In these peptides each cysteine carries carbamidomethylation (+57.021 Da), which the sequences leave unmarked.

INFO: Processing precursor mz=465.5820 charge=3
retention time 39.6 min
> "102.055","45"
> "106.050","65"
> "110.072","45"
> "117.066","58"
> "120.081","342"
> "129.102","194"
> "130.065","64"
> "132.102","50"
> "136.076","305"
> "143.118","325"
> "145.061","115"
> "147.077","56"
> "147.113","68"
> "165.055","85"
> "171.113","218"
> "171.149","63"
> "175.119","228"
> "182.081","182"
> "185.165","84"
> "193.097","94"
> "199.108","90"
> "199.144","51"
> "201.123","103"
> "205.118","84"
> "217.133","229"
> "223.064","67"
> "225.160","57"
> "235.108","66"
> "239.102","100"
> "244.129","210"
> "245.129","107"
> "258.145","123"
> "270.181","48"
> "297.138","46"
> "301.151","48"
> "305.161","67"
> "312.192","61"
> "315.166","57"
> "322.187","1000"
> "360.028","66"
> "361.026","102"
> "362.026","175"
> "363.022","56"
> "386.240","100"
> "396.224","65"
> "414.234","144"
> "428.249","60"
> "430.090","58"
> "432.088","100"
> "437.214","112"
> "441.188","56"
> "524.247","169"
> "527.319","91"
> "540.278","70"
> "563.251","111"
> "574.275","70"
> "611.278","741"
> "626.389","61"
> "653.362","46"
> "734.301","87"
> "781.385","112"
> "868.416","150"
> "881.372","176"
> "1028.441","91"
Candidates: {"SGVLGISGISSDFR": 0.75, "SGVLGLSGISSDFR": 0.20}
Mass alone cannot separate the I and L versions.
Ion assignments for the first candidate:
322.187  y2
611.278  y5
120.081  F immonium
143.118  internal LG-CO
175.119  y1
171.113  internal LG
244.129  b3
524.247  y4
868.416  y8
414.234  b5
258.145  internal GIS
145.061  b2
437.214  y3
781.385  y7
201.123  internal IS
386.240  a5
527.319  b6
305.161  y2-NH3
396.224  b5-H2O
117.066  a2
315.166  internal GISG
270.181  internal GVL
297.138  y5-H2O(2+)
653.362  b8-H2O

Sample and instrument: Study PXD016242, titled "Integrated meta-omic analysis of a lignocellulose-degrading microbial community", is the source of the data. For digestion, trypsin was used. Spectra from Q Exactive, fragmentation method HCD.